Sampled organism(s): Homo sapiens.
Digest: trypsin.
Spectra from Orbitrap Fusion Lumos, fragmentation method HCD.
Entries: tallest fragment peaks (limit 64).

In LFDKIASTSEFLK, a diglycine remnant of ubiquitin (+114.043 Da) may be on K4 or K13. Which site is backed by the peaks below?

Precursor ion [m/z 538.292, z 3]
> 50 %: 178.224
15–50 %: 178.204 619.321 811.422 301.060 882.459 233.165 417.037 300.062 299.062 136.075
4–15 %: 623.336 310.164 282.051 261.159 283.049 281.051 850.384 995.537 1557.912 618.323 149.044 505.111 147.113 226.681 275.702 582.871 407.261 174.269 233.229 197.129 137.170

Answer: K4 (LFDK(gg)IASTSEFLK). Modification at K4 explains y5 at 623.336, y7 at 811.422 and y8 at 882.459; modification at K13 does not.

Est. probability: 0.99
Peak annotations:
147.113 → y1
233.165 → a2
261.159 → b2
407.261 → y3
618.323 → b4
623.336 → y5
811.422 → y7
882.459 → y8
995.537 → y9